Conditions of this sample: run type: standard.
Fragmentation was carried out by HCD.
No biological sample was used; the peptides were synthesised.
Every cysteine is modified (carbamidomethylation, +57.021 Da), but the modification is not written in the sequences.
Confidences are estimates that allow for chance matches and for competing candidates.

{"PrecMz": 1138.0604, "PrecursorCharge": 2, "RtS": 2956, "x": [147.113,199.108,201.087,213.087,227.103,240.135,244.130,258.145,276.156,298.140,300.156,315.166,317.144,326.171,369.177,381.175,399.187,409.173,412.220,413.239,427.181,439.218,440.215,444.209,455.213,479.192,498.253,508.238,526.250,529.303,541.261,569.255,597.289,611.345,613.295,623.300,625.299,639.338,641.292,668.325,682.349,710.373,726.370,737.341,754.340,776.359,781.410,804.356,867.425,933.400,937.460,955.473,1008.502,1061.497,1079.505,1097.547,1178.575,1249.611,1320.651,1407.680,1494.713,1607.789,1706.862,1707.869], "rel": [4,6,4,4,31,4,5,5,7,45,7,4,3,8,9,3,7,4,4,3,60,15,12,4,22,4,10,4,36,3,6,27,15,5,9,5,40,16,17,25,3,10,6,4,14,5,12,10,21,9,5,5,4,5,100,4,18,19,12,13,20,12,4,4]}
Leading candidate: AAPEAEVLSSAAVPDLEWYEK
Reliability: 99%
Modifications: none | Molecular formula: C103H155N23O35 | Calculated mass: 2274.1056 Da | Precursor mass error: +0.3 ppm | Residues the ladder does not order: A1-P3, P14-D15
Ions assigned:
1079.505	y8
427.181	int. PEAE
298.140	int. APE
625.299	y4
526.250	int. PEAEV
227.103	int. PE
569.255	b6
668.325	b7
455.213	int. PDLE
867.425	y6
1494.713	y13
1249.611	y10
1178.575	y9
641.292	int. PDLEW
639.338	int. PEAEVL
439.218	y3
754.340	y5
1407.680	y12
1607.789	y14
440.215	b5
781.410	b8
1320.651	y11
804.356	int. PDLEWY
369.177	b4
326.171	int. PDL
300.156	int. AEV
276.156	y2
199.108	int. PE-CO
541.261	a6
1061.497	y8-H2O
955.473	b10
258.145	y2-H2O
937.460	b10-H2O
1707.869	y15 iso1
213.087	int. PD
201.087	int. EA
1008.502	b11-H2O
1097.547	b12
412.220	a5
1706.862	y15
240.135	b3
479.192	int. EWY
147.113	y1
317.144	int. SSAA
413.239	int. AEVL